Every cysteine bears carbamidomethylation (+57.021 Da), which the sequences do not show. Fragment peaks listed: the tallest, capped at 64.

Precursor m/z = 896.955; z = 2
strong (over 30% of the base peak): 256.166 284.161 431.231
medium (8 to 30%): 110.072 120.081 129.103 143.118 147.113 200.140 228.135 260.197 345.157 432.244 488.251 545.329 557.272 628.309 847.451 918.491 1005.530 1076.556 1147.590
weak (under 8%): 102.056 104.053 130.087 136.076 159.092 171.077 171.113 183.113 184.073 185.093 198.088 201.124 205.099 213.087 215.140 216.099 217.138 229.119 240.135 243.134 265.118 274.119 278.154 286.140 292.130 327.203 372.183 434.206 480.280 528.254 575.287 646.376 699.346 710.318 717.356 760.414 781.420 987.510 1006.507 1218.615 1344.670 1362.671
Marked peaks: 147.113 (y1); 260.197 (y2); 432.244 (y4); 545.329 (y5); 646.376 (y6); 760.414 (y7); 847.451 (y8); 918.491 (y9); 1005.530 (y10); 1076.556 (y11); 1147.590 (y12); 1218.615 (y13); 1362.671 (y15); 171.077 (b2); 284.161 (b3); 431.231 (b4); 488.251 (b5); 575.287 (b6); 717.356 (b8); 129.103 (y1-H2O); 130.087 (y1-NH3); 987.510 (y10-H2O); 1344.670 (y15-H2O); 557.272 (b6-H2O); 628.309 (b7-H2O); 699.346 (b8-H2O); 256.166 (a3); 143.118 (internal-GL-CO); 171.113 (internal-GL); 198.088 (internal-NT-H2O); 201.124 (internal-DL-CO); 205.099 (internal-FG); 215.140 (internal-TL); 216.099 (internal-NT); 229.119 (internal-DL); 274.119 (internal-FGS-H2O); 286.140 (internal-LGD); 292.130 (internal-FGS); 120.081 (Imm-F)
Possible sequences: {"(ac)-AGLFGSAAASASNTLGDLK": "99%"}
Mods: acetylation on the N-terminus
Monoisotopic mass: 1791.9003 Da
Backbone bonds with an ion: 16 of 18
Protein: Poly(A)+ RNA export protein (NCU04288, Q7S7P1)
Position in protein: 2-20
Taxon: Neurospora crassa

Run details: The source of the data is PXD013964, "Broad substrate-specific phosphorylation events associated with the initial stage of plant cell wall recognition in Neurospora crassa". This one is from Neurospora crassa. Sample conditions: strain: FGSC 2489; genotype: wild type; medium: Vogel's salts, pre-grown on 2% sucrose; treatment: cellobiose; dose: 0.5%; time: 2 minute. The digestion used trypsin. The measurements were made on Q Exactive.